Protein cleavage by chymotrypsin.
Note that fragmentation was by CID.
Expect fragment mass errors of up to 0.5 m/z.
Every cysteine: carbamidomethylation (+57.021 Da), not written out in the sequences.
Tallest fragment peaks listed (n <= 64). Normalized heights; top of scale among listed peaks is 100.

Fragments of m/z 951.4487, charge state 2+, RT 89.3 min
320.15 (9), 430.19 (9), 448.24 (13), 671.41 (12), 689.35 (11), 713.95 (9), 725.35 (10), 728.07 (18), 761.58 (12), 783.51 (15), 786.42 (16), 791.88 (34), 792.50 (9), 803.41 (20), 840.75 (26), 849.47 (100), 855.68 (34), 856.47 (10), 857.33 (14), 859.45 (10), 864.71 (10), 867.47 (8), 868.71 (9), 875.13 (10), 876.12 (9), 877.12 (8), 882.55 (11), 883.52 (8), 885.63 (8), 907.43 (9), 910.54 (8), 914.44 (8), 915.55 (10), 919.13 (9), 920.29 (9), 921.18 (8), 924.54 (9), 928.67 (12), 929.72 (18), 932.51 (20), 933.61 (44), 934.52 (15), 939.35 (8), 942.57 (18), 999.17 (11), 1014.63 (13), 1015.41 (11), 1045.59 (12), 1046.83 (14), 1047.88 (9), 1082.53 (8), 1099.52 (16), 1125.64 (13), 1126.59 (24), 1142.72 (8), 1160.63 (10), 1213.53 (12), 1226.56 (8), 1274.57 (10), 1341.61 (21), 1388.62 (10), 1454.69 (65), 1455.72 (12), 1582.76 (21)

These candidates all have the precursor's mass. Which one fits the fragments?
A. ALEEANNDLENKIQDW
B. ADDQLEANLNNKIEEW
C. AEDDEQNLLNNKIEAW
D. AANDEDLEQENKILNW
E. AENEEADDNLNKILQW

A fits best. Matched ions (b and y): 21 for A, 6 for B, 4 for C, 3 for D and 3 for E.

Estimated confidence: 99%
Fragment assignments: y2 = 320.15; y3 = 448.24; y5 = 689.35; y6 = 803.41; y7 = 932.51; y8 = 1045.59; y9 = 1160.63; y10 = 1274.57; y11 = 1388.62; y14 2+ = 859.45; b8 = 857.33; b10 = 1099.52; b11 = 1213.53; b12 = 1341.61; b13 = 1454.69; b13 2+ = 728.07; b14 = 1582.76; b14 2+ = 791.88; b15 2+ = 849.47; y3-H2O = 430.19; y6-NH3 = 786.42; y7-H2O = 914.44; y9-H2O = 1142.72; b7-NH3 = 725.35; b10-NH3 = 1082.53; b12 2+ or y5-H2O = 671.41; parent-H2O 2+ = 942.57; b13 13C = 1455.72